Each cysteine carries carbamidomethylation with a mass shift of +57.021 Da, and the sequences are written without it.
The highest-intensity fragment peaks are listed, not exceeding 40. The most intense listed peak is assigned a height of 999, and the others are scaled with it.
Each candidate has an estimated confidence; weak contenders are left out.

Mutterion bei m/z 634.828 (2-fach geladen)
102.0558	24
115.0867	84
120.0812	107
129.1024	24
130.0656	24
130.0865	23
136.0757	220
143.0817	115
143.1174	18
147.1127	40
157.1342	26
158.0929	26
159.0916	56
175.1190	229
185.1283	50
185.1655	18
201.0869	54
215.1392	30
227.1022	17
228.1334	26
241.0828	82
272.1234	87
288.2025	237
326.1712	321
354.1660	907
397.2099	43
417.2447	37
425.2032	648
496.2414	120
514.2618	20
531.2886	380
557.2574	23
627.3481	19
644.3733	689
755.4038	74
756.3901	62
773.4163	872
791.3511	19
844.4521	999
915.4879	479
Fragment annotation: y1 +R (175.1190) | y2 +L (288.2025) | y3 +E (417.2447) | y4 +N (531.2886) | y5 +L (644.3733) | y6 +E (773.4163) | y7 +A (844.4521) | y8 +A (915.4879) | b2 +[Gln->pyro-Glu]-QE (241.0828) | b3 +I (354.1660) | b4 +A (425.2032) | b5 +A (496.2414) | y1-NH3 (158.0929) | y4-NH3 (514.2618) | y5-NH3 (627.3481) | y6-H2O (755.4038) | y6-NH3 (756.3901) | a3 (326.1712) | a4 (397.2099) | int AA-CO (115.0867) | int AA (143.0817) | int IA-CO (157.1342) | int IA (185.1283) | int AE (201.0869) | int LN (228.1334) | int AAE (272.1234) | imm E (102.0558)
Peptide call: [Gln->pyro-Glu]-QEIAAELNELR (confident, 99%)
Mods: cyclisation to pyroglutamate on the N-terminus
Chemical formula: C54H89N15O20
Calculated mass: 1267.6408 Da
Share of listed intensity explained: 92%
Bonds covered: 9 of 10
Taxon: Trypanosoma brucei
Neutral mass: 1267.641 Da
Order taken from the database: Q1-E2

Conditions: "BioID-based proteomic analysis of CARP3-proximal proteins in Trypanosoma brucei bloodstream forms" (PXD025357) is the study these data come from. The sample was prepared from Trypanosoma brucei. Sample conditions: material: cells; time: bloodstream form. Peptides were generated by digestion with trypsin. Mass spectrometer: Q Exactive. Fragment m/z values are singly charged equivalents where a charge could be assigned, and as recorded otherwise.